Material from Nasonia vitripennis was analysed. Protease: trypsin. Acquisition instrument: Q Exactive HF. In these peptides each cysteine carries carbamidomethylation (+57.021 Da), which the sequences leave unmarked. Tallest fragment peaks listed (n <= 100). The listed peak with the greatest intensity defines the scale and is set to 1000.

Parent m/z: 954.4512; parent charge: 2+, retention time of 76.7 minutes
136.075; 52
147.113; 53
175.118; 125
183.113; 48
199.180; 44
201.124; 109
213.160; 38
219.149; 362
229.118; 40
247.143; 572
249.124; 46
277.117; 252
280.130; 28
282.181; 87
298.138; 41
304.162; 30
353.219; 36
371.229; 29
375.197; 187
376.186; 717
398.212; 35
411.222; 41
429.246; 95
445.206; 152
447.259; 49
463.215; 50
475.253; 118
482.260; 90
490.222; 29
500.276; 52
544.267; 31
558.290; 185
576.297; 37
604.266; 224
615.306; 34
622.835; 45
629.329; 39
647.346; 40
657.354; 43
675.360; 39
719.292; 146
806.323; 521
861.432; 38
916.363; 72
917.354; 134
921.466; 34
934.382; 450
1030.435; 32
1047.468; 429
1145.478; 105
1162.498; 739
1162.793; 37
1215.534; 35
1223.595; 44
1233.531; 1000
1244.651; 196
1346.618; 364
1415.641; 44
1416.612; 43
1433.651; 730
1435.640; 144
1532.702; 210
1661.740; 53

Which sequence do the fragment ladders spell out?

Given a precursor m/z of 954.4512 and a charge of 2+, the neutral mass equals 1906.888 Da.

Reading the y ions from the C-terminus, with water plus a proton (19.018) as the start:
y1 175.118: +156.100 = R
y2 304.162: +129.044 = E
y3 375.197: +71.035 = A
y4 490.222: +115.025 = D
y5 604.266: +114.044 = N
y6 719.292: +115.026 = D
y7 806.323: +87.031 = S
y8 934.382: +128.059 = Q
y9 1047.468: +113.086 = L/I
y10 1162.498: +115.030 = D
y11 1233.531: +71.033 = A
y12 1346.618: +113.087 = L/I
y13 1433.651: +87.033 = S
y14 1532.702: +99.051 = V
y15 1661.740: +129.038 = E
Last y -> MH+ (whole peptide): 246.16 = a gap consistent with F + V

With a proton (1.007) as the starting point, the b ladder from the N-terminus reads:
b2 247.143: +246.136 = a gap consistent with F + V
b3 376.186: +129.043 = E
b4 475.253: +99.067 = V
b6 675.360: +200.107 = a gap consistent with L/I + S, or T + V
b ion 861.432: +186.072 = a gap consistent with W, or A + D, or E + G

Sequence with mass gaps: {246.136}EVSLADLQSDNDAER. L = Leu or Ile.

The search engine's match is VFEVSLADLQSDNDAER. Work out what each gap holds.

246.136 Da is VF, whose residues add up to 246.137.
Total: 1906.891 Da calculated, 1906.888 Da from the precursor.

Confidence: 99%
Marked peaks:
| m/z | ion |
|---|---|
| 1233.531 | y11 |
| 1162.498 | y10 |
| 1433.651 | y13 |
| 376.186 | b3 |
| 247.143 | b2 |
| 806.323 | y7 |
| 934.382 | y8 |
| 1047.468 | y9 |
| 1346.618 | y12 |
| 219.149 | a2 |
| 277.117 | internal FE |
| 604.266 | y5 |
| 1532.702 | y14 |
| 375.197 | y3 |
| 719.292 | y6 |
| 917.354 | y8-NH3 |
| 175.118 | y1 |
| 475.253 | b4 |
| 201.124 | internal SL |
| 1145.478 | y10-NH3 |
| 916.363 | y8-H2O |
| 1661.740 | y15 |
| 463.215 | internal FEVS |
| 447.259 | a4 |
| 183.113 | internal SL-H2O |
| 249.124 | internal FE-CO |
| 1415.641 | y13-H2O |
| 1416.612 | y13-NH3 |
| 657.354 | b6-H2O |
| 229.118 | internal EV |
| 675.360 | b6 |
| 861.432 | b8 |
| 1030.435 | y9-NH3 |
| 304.162 | y2 |
| 490.222 | y4 |
| 371.229 | internal VSLA |